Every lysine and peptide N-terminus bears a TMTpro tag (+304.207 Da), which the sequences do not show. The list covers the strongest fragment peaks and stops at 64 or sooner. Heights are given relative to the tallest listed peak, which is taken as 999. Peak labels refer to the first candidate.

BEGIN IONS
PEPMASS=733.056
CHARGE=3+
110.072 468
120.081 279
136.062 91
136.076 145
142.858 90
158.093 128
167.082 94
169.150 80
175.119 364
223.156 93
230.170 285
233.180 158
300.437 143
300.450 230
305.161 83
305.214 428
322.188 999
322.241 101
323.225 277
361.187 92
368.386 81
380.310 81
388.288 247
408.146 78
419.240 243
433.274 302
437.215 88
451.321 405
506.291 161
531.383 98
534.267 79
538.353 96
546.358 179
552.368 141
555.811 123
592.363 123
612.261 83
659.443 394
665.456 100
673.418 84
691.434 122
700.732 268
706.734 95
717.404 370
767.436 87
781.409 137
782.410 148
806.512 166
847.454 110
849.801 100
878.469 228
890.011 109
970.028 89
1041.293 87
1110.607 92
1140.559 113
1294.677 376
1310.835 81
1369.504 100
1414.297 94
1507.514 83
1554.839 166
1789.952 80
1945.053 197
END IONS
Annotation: [(120.081, "immonium F"), (158.093, "y1-NH3"), (175.119, "y1"), (305.161, "y2-NH3"), (305.214, "whole tag"), (322.188, "y2"), (433.274, "b1"), (437.215, "y3"), (546.358, "b2"), (659.443, "b3"), (806.512, "b4")]
Top candidate: QILFPEKS(+79.97)EDFR
Estimated probability: 99%
Modifications: phosphorylation on S8
Bonds covered: 7 of 11
Protein's organism: Homo sapiens

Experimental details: Biological source: Homo sapiens. Recorded for this sample: material: left ventricular myocardium. Protein cleavage by trypsin. Measurements were performed with Q Exactive HF-X as the instrument. Note that fragments of known charge are reported as if singly charged.